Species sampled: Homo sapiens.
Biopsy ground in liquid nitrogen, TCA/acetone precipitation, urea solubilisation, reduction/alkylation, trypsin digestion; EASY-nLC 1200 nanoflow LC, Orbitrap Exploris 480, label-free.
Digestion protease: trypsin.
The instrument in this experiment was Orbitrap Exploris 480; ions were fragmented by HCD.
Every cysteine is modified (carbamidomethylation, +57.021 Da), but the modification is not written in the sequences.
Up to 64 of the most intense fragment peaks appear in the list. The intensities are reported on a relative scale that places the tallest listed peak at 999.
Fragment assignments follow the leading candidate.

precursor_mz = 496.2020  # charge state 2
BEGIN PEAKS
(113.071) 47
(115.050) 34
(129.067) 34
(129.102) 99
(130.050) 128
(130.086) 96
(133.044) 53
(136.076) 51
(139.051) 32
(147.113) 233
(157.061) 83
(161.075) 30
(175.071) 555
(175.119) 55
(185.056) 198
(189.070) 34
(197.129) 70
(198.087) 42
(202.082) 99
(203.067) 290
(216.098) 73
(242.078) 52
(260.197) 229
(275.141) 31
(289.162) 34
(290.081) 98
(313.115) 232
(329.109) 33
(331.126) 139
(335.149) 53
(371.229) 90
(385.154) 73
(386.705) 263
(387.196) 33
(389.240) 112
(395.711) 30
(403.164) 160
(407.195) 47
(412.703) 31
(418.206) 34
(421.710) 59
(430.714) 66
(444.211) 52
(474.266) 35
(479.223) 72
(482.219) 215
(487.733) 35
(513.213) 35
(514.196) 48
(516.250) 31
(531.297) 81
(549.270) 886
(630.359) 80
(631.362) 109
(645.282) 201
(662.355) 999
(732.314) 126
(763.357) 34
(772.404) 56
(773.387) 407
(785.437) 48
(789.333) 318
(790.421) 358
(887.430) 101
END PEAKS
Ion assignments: y1+ = 175.119, y2+ = 335.149, y3+ = 482.219, y4+ = 645.282, y5+ = 732.314, y6+ = 789.333, b2+ = 203.067, b2-H2O+ = 185.056, b3-H2O+ = 242.078, b4-H2O+ = 329.109, a2+ = 175.071, immonium C(cam) = 133.044, immonium Y = 136.076
Match: DSGSYFCR, probability 99%
Modified residues: only the fixed ones | Intensity explained: 26% | Bond coverage: 6 of 7 | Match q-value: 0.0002 | Precursor neutral mass: 990.389 Da